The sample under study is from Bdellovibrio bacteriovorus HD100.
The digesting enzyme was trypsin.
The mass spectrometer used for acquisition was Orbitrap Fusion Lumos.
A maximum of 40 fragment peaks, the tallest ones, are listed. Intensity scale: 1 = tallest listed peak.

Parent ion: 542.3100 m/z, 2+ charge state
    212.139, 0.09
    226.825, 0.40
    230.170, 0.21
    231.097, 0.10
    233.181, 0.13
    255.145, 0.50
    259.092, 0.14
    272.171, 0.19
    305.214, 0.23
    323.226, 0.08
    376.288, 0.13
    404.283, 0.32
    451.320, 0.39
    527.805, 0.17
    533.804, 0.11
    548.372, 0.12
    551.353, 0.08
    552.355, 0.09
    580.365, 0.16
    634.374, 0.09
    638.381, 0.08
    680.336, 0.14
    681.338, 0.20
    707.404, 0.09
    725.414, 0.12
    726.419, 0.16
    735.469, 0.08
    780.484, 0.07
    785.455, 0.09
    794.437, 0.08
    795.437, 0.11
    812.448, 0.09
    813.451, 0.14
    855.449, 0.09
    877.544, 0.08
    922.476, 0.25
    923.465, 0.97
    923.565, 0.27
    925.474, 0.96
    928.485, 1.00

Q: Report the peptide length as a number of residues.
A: It contains 7 residues.

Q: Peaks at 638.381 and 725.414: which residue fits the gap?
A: Spacing 87.033 -> serine (S), residue mass 87.032.

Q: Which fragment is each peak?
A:
- y2-NH3, 255.145
- b1, 404.283
- intact tag, 305.214
- y2, 272.171
- y6, 680.336
- a1, 376.288
- b4, 725.414
- b4-H2O, 707.404
- b5, 812.448
- b3, 638.381
- b5-H2O, 794.437
- b2, 551.353

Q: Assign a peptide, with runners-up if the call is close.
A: [TMTpro]-VFSSSPR (very strong)

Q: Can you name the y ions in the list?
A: y2 and y6.

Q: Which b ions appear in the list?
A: b1, b2, b3, b4 and b5.